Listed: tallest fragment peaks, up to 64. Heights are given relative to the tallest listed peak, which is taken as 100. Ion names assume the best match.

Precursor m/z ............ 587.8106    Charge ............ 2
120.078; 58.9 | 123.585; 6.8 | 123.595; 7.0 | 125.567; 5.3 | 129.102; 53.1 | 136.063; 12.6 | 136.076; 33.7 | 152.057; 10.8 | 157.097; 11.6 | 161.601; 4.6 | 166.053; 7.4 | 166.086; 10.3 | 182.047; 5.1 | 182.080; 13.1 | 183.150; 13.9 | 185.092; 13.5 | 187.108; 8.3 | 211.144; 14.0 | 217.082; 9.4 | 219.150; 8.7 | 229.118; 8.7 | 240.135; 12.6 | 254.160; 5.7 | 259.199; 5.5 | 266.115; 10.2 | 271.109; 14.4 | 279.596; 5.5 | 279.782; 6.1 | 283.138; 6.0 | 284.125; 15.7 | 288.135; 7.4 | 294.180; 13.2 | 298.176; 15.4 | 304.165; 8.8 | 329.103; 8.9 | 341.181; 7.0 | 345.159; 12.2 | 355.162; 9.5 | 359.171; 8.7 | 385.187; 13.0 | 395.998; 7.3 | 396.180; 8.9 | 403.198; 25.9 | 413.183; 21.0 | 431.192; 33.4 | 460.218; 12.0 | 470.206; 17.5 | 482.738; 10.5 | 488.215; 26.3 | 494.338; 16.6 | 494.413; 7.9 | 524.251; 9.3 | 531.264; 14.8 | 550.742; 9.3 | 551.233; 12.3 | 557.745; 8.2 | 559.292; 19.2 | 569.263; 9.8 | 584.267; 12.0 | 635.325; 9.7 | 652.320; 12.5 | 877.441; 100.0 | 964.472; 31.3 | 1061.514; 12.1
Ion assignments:
ion	m/z
y1	166.09
y2	294.18
y7	877.44
y8	964.47
y8^2	482.74
y9	1061.51
y9^2	531.26
b2	211.14
b3	298.18
b6	652.32
a2	183.15
internal PQE	355.16
internal PQETQ	584.27
imm(F)	120.08
Possible identities:
#1 LPSPQETQKF [99%]
PTMs: none
Precursor error: +3.1 ppm
Share of listed intensity explained: 35%
Cleavages seen: 6 of 9
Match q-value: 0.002
Protein match: Cyclin-D1-binding protein 1 (CCNDBP1, O95273)
Location: 79-88
Order not shown by the fragments: P4-E6, T7-Q8

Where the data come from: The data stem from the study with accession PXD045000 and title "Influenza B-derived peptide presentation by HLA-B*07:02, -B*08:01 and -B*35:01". The sample under study is from Homo sapiens. Sample details: strain: C1R.B*35:01; material: B-lymphoblastoid cells; genotype: transfected with HLA-B*35:01; treatment: uninfected; extract: HLA class I peptides immunopurified with W6/32 antibody; fraction: pool 3. Prep note: protease digestion skipped. Instrument = Q Exactive.